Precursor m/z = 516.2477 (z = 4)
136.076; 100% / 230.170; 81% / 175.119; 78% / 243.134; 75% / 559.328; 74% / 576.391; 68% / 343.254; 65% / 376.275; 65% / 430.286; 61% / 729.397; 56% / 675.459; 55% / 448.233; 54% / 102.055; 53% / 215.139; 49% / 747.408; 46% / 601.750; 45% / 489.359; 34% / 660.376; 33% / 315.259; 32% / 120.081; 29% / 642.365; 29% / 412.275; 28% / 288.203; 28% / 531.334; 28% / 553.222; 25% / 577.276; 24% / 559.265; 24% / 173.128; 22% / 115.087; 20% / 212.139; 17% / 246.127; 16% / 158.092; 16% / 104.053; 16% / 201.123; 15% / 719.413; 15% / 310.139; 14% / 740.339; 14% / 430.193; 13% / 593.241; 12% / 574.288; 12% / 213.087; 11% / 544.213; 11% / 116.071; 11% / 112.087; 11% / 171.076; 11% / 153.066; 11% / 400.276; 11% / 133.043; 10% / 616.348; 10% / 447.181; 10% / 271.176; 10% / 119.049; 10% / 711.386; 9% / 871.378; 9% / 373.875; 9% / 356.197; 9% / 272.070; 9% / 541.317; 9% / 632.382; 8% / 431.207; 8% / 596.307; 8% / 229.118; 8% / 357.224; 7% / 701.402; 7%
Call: (tmt)-ISETSLPPDMYEC(cam)LR with a sodium ion in place of a proton (+21.982 Da) (unlocalised)
Confidence: high, 90%
From protein: Lumican (LUM, P51884)
Measured neutral mass: 2060.962 Da
Fragment matches:
136.076  imm Y
230.170  cleaved tag
175.119  y1
559.328  b3
343.254  b1
430.286  b2
729.397  b5-H2O
448.233  y3
102.055  imm E
747.408  b5
601.750  y9²⁺
660.376  b4
315.259  a1
642.365  b4-H2O
412.275  b2-H2O
288.203  y2
531.334  a3
553.222  y8²⁺
577.276  y4
559.265  y4-H2O
173.128  internal-SL-CO
158.092  y1-NH3
104.053  imm M
201.123  internal-SL
719.413  a5
740.339  y5
593.241  y9-NH3²⁺
112.087  imm R-NH3
133.043  imm C(cam)
271.176  y2-NH3
871.378  y6
541.317  b3-H2O
632.382  a4
431.207  y3-NH3

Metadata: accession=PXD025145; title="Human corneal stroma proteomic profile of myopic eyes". Origin (species): Homo sapiens. Cross-sectional case-control study comparing the corneal stroma proteome of eyes with low versus high myopia, using lenticules removed during small incision lenticule extraction surgery. Nine eyes per group were pooled into three mixtures per group, labelled with TMT and analysed together in one multiplex split into fractions; key proteins were validated by PRM. Sample details: run type: fraction series; material: corneal stroma tissue (surgical lenticule); clinical group: myopia; tmt channels: low myopia (3 pools) and high myopia (3 pools); fraction: fraction 5. Digestion of the proteins employed trypsin. Which instrument and fragmentation? Q Exactive and HCD.